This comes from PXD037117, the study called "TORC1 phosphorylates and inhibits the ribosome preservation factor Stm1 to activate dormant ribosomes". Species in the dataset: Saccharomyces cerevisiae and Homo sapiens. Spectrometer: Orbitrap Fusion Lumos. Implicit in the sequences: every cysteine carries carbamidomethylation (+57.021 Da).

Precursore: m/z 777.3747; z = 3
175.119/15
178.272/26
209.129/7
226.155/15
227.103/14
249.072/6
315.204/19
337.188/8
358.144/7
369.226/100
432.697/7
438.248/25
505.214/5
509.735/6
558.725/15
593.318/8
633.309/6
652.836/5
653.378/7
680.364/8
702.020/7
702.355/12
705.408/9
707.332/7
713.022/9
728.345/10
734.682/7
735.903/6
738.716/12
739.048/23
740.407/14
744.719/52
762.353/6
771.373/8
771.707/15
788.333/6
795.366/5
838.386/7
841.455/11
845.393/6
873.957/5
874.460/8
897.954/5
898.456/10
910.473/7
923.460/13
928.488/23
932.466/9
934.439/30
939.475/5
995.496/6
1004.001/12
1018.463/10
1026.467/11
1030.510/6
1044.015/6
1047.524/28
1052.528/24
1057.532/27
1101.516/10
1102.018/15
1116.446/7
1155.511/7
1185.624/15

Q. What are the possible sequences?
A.
  KPEMFETAIKESTSSKS(+79.97)PPR, probability 0.95

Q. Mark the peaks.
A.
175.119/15 [y1]
178.272/26 [n/a]
209.129/7 [b2-NH3]
226.155/15 [b2]
227.103/14 [internal PE]
249.072/6 [n/a]
315.204/19 [n/a]
337.188/8 [b3-H2O]
358.144/7 [internal PEM]
369.226/100 [y3]
432.697/7 [n/a]
438.248/25 [y4-H3PO4]
505.214/5 [internal PEMF]
509.735/6 [n/a]
558.725/15 [n/a]
593.318/8 [y11-H3PO4++]
633.309/6 [b5]
652.836/5 [b11++]
653.378/7 [y6-H3PO4]
680.364/8 [n/a]
702.020/7 [n/a]
702.355/12 [n/a]
705.408/9 [n/a]
707.332/7 [n/a]
713.022/9 [n/a]
728.345/10 [n/a]
734.682/7 [y19+++]
735.903/6 [y14-H3PO4++]
738.716/12 [n/a]
739.048/23 [n/a]
740.407/14 [y7-H3PO4]
744.719/52 [prec-H3PO4+++]
762.353/6 [b6]
771.373/8 [prec-H2O+++]
771.707/15 [prec-NH3+++]
788.333/6 [n/a]
795.366/5 [n/a]
838.386/7 [y7]
841.455/11 [y8-H3PO4]
845.393/6 [b7-H2O]
873.957/5 [y16-H3PO4++]
874.460/8 [y16-H3PO4++ isotope]
897.954/5 [b16++]
898.456/10 [b16++ isotope]
910.473/7 [n/a]
923.460/13 [n/a]
928.488/23 [y9-H3PO4]
932.466/9 [b17-H3PO4++]
934.439/30 [b8]
939.475/5 [y17-H3PO4++]
995.496/6 [n/a]
1004.001/12 [y18-H3PO4++]
1018.463/10 [n/a]
1026.467/11 [y9]
1030.510/6 [n/a]
1044.015/6 [n/a]
1047.524/28 [b9]
1052.528/24 [y19-H3PO4++]
1057.532/27 [y10-H3PO4]
1101.516/10 [y19++]
1102.018/15 [y19++ isotope]
1116.446/7 [n/a]
1155.511/7 [y10]
1185.624/15 [y11-H3PO4]